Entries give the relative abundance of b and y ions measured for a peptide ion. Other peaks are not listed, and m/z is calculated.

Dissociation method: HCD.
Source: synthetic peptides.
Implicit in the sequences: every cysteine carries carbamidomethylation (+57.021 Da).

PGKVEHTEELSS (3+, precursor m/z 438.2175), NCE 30
  106.050: 540 y1
  155.081: 60 b2
  193.082: 290 y2
  283.176: 60 b3
  324.677: 40 b6++
  375.201: 60 b7++
  382.245: 30 b4
  439.722: 260 b8++
  504.243: 1000 b9++
  511.287: 40 b5
  560.785: 350 b10++
  604.301: 80 b11++
  648.346: 80 b6
  749.394: 30 b7
  878.437: 20 b8
  1007.479: 80 b9

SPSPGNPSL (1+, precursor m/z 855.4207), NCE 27
  185.092: 40 b2
  272.124: 20 b3
  316.187: 200 y3
  369.177: 20 b4
  426.198: 30 b5
  430.230: 50 y4
  540.241: 680 b6
  584.304: 1000 y6
  637.294: 50 b7
  671.336: 290 y7
  724.326: 70 b8
  768.389: 50 y8

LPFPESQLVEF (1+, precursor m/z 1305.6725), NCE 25
  211.144: 20 b2
  358.213: 20 b3
  455.265: 20 b4
  584.308: 170 b5
  635.340: 20 y5
  671.340: 80 b6
  722.372: 20 y6
  799.398: 420 b7
  912.483: 600 b8
  948.467: 700 y8
  1011.551: 1000 b9
  1095.536: 170 y9
  1140.594: 700 b10
  1192.589: 130 y10

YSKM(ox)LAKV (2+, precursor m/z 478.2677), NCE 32
  118.086: 490 y1
  246.181: 870 y2
  251.103: 340 b2
  317.218: 310 y3
  353.220: 320 y6++
  379.198: 240 b3
  396.736: 1000 y7++
  419.728: 270 b7++
  430.302: 170 y4
  526.233: 190 b4
  577.338: 490 y5
  639.317: 270 b5
  705.433: 500 y6
  710.354: 640 b6
  792.465: 960 y7

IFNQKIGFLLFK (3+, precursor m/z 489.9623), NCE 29
  147.113: 170 y1
  260.678: 20 y4++
  261.160: 290 b2
  294.181: 360 y2
  316.182: 60 b5++
  334.213: 20 y5++
  407.265: 260 y3
  483.313: 20 y8++
  520.349: 230 y4
  547.342: 20 y9++
  631.356: 220 b5
  661.387: 20 b11++
  667.418: 170 y5
  677.898: 180 y11++
  724.439: 1000 y6
  744.440: 20 b6
  801.462: 30 b7
  837.523: 270 y7
  948.530: 30 b8
  965.618: 30 y8
  1061.614: 30 b9

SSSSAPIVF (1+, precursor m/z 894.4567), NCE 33
  175.071: 100 b2
  265.155: 660 y2
  420.173: 240 b5
  475.292: 1000 y4
  517.225: 130 b6
  630.309: 120 b7
  729.378: 50 b8

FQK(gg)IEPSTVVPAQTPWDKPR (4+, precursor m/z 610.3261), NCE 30
  175.119: 10 y1
  272.172: 30 y2
  276.134: 60 b2
  380.703: 10 b5++
  399.212: 160 y10+++
  399.716: 60 y6++
  400.267: 70 y3
  429.229: 20 b6++
  432.235: 20 y11+++
  450.240: 20 y7++
  514.270: 90 y8++
  515.294: 30 y4
  518.272: 40 b3
  523.269: 30 b8++
  549.788: 70 y9++
  560.302: 50 y15+++
  572.803: 30 b9++
  598.315: 1000 y10++
  631.356: 50 b4
  647.849: 220 y11++
  697.383: 40 y12++
  701.373: 20 y5
  747.907: 40 y13++
  760.399: 110 b5
  791.423: 30 y14++
  798.426: 170 y6
  839.949: 40 y15++
  899.473: 60 y7
  944.484: 10 b7
  1027.532: 60 y8
  1045.531: 30 b8
  1098.569: 20 y9
  1144.600: 30 b9
  1195.622: 80 y10

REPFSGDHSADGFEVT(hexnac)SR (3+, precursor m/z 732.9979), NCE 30
  175.119: 100 y1
  286.151: 90 b2
  463.709: 800 b8++
  507.225: 750 b9++
  542.744: 250 b10++
  600.257: 820 b11++
  628.768: 400 b12++
  702.302: 100 b13++
  766.824: 300 b14++
  789.353: 1000 b7
  794.389: 120 y5
  816.358: 70 b15++
  1113.506: 330 y8
  1184.543: 350 y9
  1199.508: 240 b11
  1271.575: 250 y10

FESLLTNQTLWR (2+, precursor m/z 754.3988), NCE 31
  175.119: 140 y1
  277.118: 470 b2
  361.198: 160 y2
  364.150: 330 b3
  474.282: 80 y3
  477.234: 40 b4
  575.330: 150 y4
  590.318: 20 b5
  703.389: 120 y5
  817.432: 330 y6
  918.479: 1000 y7
  1031.563: 630 y8
  1144.647: 150 y9
  1231.679: 440 y10
  1360.722: 40 y11

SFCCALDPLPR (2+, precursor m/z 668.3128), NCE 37
  175.119: 40 y1
  235.108: 60 b2
  272.172: 110 y2
  385.256: 10 y3
  395.138: 40 b3
  482.309: 1000 y4
  597.336: 50 y5
  710.420: 40 y6
  781.457: 80 y7
  941.487: 80 y8
  1101.518: 50 y9

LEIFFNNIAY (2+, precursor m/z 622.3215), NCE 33
  182.081: 1000 y1
  243.134: 510 b2
  253.118: 490 y2
  356.218: 210 b3
  503.286: 110 b4
  650.355: 80 b5
  764.398: 110 b6
  878.441: 280 b7
  991.525: 60 b8

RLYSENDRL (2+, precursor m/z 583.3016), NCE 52
  270.192: 604 b2
  288.203: 1000 y2
  433.256: 552 b3
  520.288: 431 b4
  649.330: 672 b5
  878.400: 569 b7
  896.411: 517 y7

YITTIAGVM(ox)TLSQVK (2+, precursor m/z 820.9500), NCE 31
  147.113: 110 y1
  246.181: 60 y2
  277.155: 670 b2
  374.240: 40 y3
  378.202: 170 b3
  479.250: 140 b4
  525.287: 70 y10++
  581.829: 40 y11++
  592.334: 40 b5
  663.371: 30 b6
  675.404: 150 y6
  822.439: 190 y7
  921.507: 90 y8
  978.529: 690 y9
  1049.566: 1000 y10
  1162.650: 170 y11
  1263.698: 140 y12
  1364.745: 240 y13